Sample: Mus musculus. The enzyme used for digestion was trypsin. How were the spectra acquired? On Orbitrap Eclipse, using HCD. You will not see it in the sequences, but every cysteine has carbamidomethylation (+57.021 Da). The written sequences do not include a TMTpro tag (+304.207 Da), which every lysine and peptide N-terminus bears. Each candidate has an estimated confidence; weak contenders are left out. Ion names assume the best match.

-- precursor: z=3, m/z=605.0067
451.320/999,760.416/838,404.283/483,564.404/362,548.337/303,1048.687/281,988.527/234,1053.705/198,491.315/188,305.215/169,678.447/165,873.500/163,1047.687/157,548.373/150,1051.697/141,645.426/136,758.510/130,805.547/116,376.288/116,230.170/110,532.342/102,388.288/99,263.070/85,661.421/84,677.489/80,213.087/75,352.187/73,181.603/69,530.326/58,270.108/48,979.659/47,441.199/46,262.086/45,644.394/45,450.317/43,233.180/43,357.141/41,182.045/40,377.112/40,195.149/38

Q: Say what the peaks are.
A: y1 = 451.320, b5 = 760.416, b1 = 404.283, y2 = 564.404, b3 = 548.337, b7 = 988.527, b2 = 491.315, intact tag = 305.215, y3 = 678.447, b6 = 873.500, a1 = 376.288, int. DM[Oxidation] = 263.070, y3-17 = 661.421, int. PD = 213.087, b3-18 = 530.326, int. GPD = 270.108, int. PDLD = 441.199, int. M[Oxidation]N = 262.086, int. SGPD = 357.141, int. DM[Oxidation]N = 377.112

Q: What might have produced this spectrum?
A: VSGPDLDM[Oxidation]NLK
Est. probability: 99%
Alternatives: none found

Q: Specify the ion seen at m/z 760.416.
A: m/z: 760.416 | Ion: b5 | Description: the first 5 residues (VSGPD), charge 1+

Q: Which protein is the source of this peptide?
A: AHNAK nucleoprotein (Ahnak, E9Q616), residues 5077 to 5087.

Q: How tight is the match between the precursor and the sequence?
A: Using the theoretical m/z of 605.0056, one obtains an error of +1.9 ppm.